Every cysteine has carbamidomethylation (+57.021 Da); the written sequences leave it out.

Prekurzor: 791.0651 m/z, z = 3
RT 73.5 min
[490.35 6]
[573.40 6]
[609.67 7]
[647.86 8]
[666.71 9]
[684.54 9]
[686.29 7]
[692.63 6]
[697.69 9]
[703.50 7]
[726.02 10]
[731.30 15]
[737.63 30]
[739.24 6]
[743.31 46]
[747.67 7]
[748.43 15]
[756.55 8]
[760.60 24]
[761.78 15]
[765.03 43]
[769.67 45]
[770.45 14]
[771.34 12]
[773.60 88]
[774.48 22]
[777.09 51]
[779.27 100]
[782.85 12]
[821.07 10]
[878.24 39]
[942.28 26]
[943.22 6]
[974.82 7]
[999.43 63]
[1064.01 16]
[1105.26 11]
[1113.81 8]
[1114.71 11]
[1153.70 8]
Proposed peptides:
  [+43.0058]-TTENQNPLVLDKNEEISQQK 35%
Precursor neutral mass: 2370.173 Da
Fragment assignments: 490.35 -> y4, 609.67 -> y10^2, 666.71 -> y11^2 or y17^3, 731.30 -> b6, 743.31 -> y19^3, 821.07 -> y14^2, 878.24 -> y15^2, 942.28 -> y16^2, 999.43 -> y17^2, 1064.01 -> y18^2, 1153.70 -> b10

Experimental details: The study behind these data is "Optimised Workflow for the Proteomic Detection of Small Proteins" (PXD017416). This one is from Bacillus subtilis subsp. subtilis str. 168. The sample: strain: 168 trp+; material: cells; extract: Lys-C digest; method: LTQ Orbitrap Elite, CID. These are CID spectra. Fragments were measured at unit resolution, so match them within 0.5 m/z.